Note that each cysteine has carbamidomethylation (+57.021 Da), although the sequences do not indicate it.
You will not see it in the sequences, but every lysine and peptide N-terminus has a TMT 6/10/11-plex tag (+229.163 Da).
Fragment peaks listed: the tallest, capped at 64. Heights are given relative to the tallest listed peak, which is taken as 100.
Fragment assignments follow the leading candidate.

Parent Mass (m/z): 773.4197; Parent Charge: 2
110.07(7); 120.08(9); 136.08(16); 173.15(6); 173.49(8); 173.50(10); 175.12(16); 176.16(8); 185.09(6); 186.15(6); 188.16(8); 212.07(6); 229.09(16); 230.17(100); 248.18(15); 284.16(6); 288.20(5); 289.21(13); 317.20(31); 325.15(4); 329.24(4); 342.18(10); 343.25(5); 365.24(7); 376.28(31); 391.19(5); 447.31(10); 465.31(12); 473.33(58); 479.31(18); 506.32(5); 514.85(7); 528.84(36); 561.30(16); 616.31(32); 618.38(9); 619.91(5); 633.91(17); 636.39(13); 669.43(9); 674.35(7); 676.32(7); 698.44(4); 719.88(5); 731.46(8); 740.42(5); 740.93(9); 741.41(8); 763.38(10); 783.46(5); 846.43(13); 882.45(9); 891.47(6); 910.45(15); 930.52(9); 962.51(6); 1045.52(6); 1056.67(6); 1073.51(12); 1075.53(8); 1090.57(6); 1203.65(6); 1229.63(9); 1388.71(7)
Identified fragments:
- 376.28: y1 +K
- 473.33: y2 +P
- 636.39: y3 +Y
- 783.46: y4 +F
- 930.52: y5 +F
- 1229.63: y8 +PSD
- 317.20: b1 +S
- 616.31: b4 +PSD
- 763.38: b5 +F
- 910.45: b6 +F
- 1073.51: b7 +Y
- 618.38: y3-H2O
- 289.21: a1
- 882.45: a6
- 1045.52: a7
- 120.08: imm F
- 136.08: imm Y
- 230.17: tag ion
Assignment: SPSDFFYPK [0.99]
Modified residues: only the fixed ones
Monoisotopic mass: 1544.8281 Da
Precursor error: -2.1 ppm
Explained intensity: 49%
Bond coverage: 6 of 8
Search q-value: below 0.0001
Neutral mass: 1544.825 Da

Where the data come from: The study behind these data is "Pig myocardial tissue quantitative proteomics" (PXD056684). Sampled organism(s): Sus scrofa domesticus. Experimental condition: strain: Large White; material: myocardial tissue. Protease used: trypsin. Fragmentation by HCD; spectra measured on Orbitrap Fusion.